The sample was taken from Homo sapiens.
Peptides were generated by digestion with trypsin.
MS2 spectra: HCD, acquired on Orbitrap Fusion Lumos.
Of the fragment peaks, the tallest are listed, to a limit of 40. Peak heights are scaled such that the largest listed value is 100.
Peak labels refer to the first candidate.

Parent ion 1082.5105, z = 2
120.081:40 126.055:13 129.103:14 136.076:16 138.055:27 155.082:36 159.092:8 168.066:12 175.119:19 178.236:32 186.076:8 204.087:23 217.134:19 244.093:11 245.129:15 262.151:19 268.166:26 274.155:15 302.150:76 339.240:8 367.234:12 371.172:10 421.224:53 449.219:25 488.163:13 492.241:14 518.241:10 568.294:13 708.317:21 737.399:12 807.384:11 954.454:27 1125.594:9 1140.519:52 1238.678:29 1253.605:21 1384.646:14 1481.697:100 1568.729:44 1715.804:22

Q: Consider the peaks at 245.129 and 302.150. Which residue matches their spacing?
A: Difference 57.021, in line with glycine (G) (residue mass 57.021).

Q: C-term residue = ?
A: Arginine [R].

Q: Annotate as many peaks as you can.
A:
175.119: y1+
262.151: y2+
492.241: y4+
708.317: y6+
807.384: y7+
954.454: y8+
1140.519: y10+
1253.605: y11+
1384.646: y12+
1481.697: y13+
1568.729: y14+
1715.804: y15+
245.129: b2+
302.150: b3+
449.219: b4+
217.134: a2+
274.155: a3+
421.224: a4+
155.082: internal PG
120.081: immonium F

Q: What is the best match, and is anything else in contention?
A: FPGFFSPMLGEFVSETESR (0.99)

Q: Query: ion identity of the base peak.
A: You are looking at y13+ at m/z 1481.697, which corresponds to the last 13 residues (PMLGEFVSETESR), charge 1+.

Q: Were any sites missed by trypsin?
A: No missed cleavages.

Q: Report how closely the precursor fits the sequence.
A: That is an error of +3.8 ppm, since the calculated m/z is 1082.5064.